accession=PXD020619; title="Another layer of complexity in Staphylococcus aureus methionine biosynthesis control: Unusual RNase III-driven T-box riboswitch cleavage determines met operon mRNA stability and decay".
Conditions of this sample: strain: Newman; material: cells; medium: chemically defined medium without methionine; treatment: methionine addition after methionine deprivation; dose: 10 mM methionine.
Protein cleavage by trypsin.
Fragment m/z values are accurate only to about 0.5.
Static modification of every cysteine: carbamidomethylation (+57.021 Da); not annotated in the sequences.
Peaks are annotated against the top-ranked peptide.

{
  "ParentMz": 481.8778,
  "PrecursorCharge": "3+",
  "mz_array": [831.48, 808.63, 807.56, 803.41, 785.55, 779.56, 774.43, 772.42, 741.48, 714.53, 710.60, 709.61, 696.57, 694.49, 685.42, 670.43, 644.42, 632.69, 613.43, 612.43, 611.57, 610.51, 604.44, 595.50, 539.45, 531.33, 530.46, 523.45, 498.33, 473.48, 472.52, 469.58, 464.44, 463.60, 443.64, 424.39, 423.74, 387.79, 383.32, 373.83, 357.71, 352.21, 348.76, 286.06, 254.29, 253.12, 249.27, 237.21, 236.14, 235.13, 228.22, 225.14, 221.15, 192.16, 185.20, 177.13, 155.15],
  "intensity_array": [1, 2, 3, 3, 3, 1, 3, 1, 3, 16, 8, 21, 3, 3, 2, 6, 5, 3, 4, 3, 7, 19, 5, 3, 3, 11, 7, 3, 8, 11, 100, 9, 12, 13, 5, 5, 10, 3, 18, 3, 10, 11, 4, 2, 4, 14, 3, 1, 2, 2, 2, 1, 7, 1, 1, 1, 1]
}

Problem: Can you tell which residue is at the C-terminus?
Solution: Arginine, written R.

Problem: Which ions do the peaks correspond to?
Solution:
- y1 +R(+10.01), 185.20
- y3 +PT, 383.32
- y4 +D, 498.33
- y5 +D, 613.43
- y6 +G, 670.43
- y7 +A, 741.48
- b2 +YG, 221.15
- b4++ +PH, 228.22
- b6++ +TM(+15.99), 352.21
- b7 +A, 774.43
- b7++, 387.79
- b10++ +GDD, 531.33

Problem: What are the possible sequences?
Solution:
#1 YGPHTM(+15.99)AGDDPTR(+10.01) (very high)

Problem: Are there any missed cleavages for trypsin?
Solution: Zero missed sites.

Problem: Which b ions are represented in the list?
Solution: b2, b4, b6, b7 and b10.

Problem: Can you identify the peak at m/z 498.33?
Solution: The ion observed at m/z 498.33 is y4. It represents the last 4 residues (DPTR), charge 1+.

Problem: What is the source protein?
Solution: Pyruvate dehydrogenase E1 component subunit alpha (pdhA, P60089), residues 270 to 282.